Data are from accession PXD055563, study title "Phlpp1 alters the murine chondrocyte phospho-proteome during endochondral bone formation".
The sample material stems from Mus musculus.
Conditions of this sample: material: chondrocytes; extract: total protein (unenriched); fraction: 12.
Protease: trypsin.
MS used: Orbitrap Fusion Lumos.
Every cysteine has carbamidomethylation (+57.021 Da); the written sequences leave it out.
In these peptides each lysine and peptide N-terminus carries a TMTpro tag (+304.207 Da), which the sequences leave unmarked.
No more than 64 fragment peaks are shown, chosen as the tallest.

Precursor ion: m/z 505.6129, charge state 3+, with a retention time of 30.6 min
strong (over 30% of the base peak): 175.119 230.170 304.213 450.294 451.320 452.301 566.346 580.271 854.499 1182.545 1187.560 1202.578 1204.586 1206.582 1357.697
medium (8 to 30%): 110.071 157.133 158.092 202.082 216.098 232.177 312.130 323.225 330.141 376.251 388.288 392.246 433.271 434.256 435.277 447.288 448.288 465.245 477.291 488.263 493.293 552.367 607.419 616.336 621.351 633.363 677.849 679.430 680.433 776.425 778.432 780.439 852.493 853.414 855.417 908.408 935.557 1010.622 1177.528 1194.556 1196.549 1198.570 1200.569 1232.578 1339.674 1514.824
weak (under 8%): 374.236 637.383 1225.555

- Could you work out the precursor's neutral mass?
  1513.817 Da, which is the difference m/z − 1.00728 multiplied by 3.

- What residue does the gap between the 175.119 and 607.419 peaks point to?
  The peaks are 432.300 apart, matching lysine (K) with a TMTpro tag with residue mass 432.302.

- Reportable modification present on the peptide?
  No, there is none to report.

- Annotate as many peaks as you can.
  y1 +R 175.12; y2 +K 607.42; y2++ 304.21; y5 +VND 935.56; b1 +C 465.25; b2 +D 580.27; b5 +VND 908.41; y1-NH3 158.09; precursor 1514.82

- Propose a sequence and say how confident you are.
  CDVNDKR
Estimated confidence: probable, 85%
Next best: none of these, outside chance, 15%

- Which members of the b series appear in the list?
  b1, b2 and b5.

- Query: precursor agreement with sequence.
  The m/z calculates to 505.6129, so the error is 0.0 ppm.